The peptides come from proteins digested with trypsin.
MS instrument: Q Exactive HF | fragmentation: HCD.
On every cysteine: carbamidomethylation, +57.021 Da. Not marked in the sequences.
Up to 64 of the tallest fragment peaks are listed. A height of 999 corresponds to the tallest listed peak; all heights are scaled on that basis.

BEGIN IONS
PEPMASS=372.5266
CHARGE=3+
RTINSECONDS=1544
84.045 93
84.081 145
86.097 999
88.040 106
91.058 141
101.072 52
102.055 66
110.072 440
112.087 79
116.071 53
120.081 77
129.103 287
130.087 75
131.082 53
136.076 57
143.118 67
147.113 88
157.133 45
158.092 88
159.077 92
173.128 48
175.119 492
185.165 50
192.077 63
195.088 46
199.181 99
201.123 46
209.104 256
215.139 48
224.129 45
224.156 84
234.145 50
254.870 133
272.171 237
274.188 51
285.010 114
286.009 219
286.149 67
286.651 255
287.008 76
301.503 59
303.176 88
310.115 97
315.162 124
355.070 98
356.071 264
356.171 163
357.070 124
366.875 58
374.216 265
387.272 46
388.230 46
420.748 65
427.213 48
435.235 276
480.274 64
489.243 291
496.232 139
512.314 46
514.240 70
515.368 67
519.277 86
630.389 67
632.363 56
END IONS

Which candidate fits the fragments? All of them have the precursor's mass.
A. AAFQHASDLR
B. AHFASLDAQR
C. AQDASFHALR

It is B, AHFASLDAQR. Compare the matched b and y ions: 1 for A, 8 for B and 1 for C.

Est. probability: 0.99
Ions assigned: y1 175.119; y2 303.176; y3 374.216; y4 489.243; b2 209.104; b3 356.171; b4 427.213; b5 514.240; y1-NH3 158.092; y2-NH3 286.149; b5-H2O 496.232; internal AS-CO 131.082; internal AS 159.077; internal SL-CO 173.128; internal SL 201.123; immonium Q-NH3 84.045; immonium L/I 86.097; immonium D 88.040; immonium Q 101.072; immonium H 110.072; immonium R-NH3 112.087; immonium F 120.081